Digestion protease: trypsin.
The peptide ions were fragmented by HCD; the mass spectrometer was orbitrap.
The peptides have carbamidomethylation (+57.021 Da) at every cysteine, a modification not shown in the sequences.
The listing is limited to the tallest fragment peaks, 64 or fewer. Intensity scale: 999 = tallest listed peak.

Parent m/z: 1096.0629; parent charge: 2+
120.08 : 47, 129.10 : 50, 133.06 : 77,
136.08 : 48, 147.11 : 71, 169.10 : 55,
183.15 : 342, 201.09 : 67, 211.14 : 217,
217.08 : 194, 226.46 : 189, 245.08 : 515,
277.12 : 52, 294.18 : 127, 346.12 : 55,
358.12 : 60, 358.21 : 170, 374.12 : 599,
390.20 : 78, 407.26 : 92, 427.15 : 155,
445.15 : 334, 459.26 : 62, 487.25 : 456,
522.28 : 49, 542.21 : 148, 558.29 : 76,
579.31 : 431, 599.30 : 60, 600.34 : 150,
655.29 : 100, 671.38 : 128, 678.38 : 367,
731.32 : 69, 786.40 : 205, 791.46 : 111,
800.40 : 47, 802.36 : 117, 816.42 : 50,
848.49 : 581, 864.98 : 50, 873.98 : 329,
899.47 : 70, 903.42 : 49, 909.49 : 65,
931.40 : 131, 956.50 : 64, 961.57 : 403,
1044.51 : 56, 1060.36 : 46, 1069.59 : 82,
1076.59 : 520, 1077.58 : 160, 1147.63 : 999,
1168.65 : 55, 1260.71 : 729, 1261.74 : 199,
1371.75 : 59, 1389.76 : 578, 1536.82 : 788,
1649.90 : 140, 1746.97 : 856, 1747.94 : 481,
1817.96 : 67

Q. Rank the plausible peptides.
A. DEEAPIFEIADLGIVGDLFK
How sure: 0.99

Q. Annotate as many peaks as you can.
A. 147.11: y1, 294.18: y2, 407.26: y3, 522.28: y4, 579.31: y5, 678.38: y6, 791.46: y7, 848.49: y8, 961.57: y9, 1076.59: y10, 1147.63: y11, 1260.71: y12, 1389.76: y13, 1536.82: y14, 1649.90: y15, 1746.97: y16, 873.98: y16^2, 909.49: y17^2, 245.08: b2, 374.12: b3, 445.15: b4, 542.21: b5, 655.29: b6, 802.36: b7, 931.40: b8, 129.10: y1-18, 1371.75: y13-18, 864.98: y16-18^2, 427.15: b4-18, 217.08: a2, 346.12: a3, 169.10: internal AP, 183.15: internal PI-28, 201.09: internal EA, 211.14: internal PI, 277.12: internal FE, 358.21: internal PIF, 390.20: internal IFE, 487.25: internal PIFE, 600.34: internal PIFEI, 671.38: internal PIFEIA, 120.08: imm. F

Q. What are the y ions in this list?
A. y1, y2, y3, y4, y5, y6, y7, y8, y9, y10, y11, y12, y13, y14, y15, y16 and y17.

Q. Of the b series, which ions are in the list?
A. b2, b3, b4, b5, b6, b7 and b8.

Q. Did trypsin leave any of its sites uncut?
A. The peptide contains none.